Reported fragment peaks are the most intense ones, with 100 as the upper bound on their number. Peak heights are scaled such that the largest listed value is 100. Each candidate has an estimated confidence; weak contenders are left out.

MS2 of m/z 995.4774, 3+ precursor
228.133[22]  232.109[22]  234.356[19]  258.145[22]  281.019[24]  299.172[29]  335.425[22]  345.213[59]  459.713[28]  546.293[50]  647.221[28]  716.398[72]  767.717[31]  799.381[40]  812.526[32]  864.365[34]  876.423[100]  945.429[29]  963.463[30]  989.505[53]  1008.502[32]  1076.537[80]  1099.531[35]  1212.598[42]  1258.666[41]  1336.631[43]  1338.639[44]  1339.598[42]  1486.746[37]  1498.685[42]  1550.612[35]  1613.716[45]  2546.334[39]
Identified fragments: 228.133 is int GLG | 258.145 is int KE | 345.213 is y(3) | 546.293 is y(6) | 716.398 is y(8) | 812.526 is b(7) | 876.423 is y(9) | 989.505 is y(10) | 1076.537 is y(11) | 1258.666 is b(11) | 1338.639 is y(13) | 1486.746 is b(13) | 1498.685 is y(14) | 1613.716 is y(15)
Candidates:
1) KKEITVLSEDDLDC[Carbamidomethyl]DFSLC[Carbamidomethyl]GLGGSPTK (fairly high)
Modified residues: carbamidomethylation on C14 and carbamidomethylation on C19; Chemical formula: C126H206N32O47S2; Precursor error: -1.7 ppm; Share of listed intensity explained: 54%; Backbone bonds with an ion: 11 of 26; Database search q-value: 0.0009; Neutral mass: 2983.410 Da; Order not shown by the fragments: K1-L7, S8-D11, D15-F16, G20-L21, G22-S24, P25-K27

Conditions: The study covers Anaerostipes caccae and Pseudoramibacter alactolyticus. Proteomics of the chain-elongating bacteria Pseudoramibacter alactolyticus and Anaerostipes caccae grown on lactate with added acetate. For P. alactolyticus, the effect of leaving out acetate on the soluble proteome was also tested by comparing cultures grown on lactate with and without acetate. Sample details: material: cells; time: mid-exponential phase. Protease used: trypsin. The instrument was Q Exactive, and the fragmentation method was HCD.